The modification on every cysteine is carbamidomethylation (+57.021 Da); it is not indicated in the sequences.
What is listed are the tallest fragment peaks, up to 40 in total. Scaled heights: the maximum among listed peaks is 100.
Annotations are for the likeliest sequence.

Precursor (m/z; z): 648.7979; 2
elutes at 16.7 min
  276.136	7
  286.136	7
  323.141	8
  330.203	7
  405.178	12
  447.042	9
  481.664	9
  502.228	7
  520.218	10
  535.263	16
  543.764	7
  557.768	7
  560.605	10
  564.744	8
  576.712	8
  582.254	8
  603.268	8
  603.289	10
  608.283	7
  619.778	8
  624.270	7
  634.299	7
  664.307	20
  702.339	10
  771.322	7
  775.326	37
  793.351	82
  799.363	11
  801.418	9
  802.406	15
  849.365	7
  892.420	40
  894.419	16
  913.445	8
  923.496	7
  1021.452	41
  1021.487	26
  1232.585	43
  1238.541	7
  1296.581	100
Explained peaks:
| m/z | ion |
|---|---|
| 535.263 | y4 |
| 664.307 | y5 |
| 793.351 | y6 |
| 892.420 | y7 |
| 1021.452 | y8 |
| 276.136 | b2 |
| 405.178 | b3 |
| 849.365 | b7 |
| 775.326 | y6-H2O |
| 502.228 | y8-H2O²⁺ |
| 1296.581 | prec |
Best candidate: M[Oxidation]KEVEESICR, 99%
Formula: C51H89N15O20S2 | Calculated mass: 1295.5850 Da | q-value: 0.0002 | Stretches of unproven order: M1-K2, I8-R10

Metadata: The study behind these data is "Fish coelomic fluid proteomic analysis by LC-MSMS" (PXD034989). The study characterises the proteome of rainbow trout coelomic fluid and looks for proteins that explain why salmonid eggs stay viable after ovulation. Coelomic fluid from three salmonid species was compared with ovarian fluid from non-salmonid fishes. Rainbow trout coelomic fluid was also fractionated by gel filtration and anion exchange, and the fractions that preserved egg viability were analysed. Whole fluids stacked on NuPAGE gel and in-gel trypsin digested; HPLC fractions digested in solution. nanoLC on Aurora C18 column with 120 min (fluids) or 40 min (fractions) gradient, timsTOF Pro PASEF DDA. The protease here was trypsin. The mass spectrometer was timsTOF Pro.